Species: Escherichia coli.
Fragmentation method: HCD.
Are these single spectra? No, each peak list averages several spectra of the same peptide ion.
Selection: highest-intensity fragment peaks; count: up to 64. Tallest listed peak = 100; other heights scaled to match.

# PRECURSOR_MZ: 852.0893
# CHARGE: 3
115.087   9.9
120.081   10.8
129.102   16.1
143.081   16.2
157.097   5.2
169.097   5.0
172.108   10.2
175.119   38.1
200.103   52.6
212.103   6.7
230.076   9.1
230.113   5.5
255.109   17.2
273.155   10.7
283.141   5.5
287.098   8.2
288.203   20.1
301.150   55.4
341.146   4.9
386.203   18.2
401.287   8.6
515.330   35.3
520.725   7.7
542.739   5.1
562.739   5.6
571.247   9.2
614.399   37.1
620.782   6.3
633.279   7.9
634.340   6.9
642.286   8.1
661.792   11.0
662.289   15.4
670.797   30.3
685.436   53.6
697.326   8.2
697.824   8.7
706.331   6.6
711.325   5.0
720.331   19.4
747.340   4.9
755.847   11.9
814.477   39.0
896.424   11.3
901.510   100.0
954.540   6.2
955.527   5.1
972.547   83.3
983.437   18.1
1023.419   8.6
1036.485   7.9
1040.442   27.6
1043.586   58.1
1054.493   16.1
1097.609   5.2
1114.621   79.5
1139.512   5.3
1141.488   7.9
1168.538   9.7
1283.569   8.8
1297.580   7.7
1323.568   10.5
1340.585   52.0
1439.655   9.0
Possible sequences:
#1 GVTPVHFD(co2)SANDGVAAASEAVNLLR (99%)
Modified residues: carboxylation on D8
Chemical formula: C109H172N32O39
Matched intensity: 61%
Bond coverage: 12 of 24
Source protein: Pyruvate kinase II (pykA, P21599)
Location: 422-446
Organism: Escherichia coli
Peak labels: int. AA-CO = 115.087, Imm-F = 120.081, a2 = 129.102, int. AA = 143.081, b2 = 157.097, y1 = 175.119, int. AAS-H2O = 212.103, int. ND = 230.076, int. AAS = 230.113, int. NDG = 287.098, y2 = 288.203, int. AAAS = 301.150, y3 = 401.287, y4 = 515.330, y5 = 614.399, b13-H2O^2 = 662.289, y6 = 685.436, b15-H2O^2 = 747.340, y7 = 814.477, y8 = 901.510, y9-H2O = 954.540, y9-NH3 = 955.527, y9 = 972.547, y10 = 1043.586, y11 = 1114.621, b13-H2O = 1323.568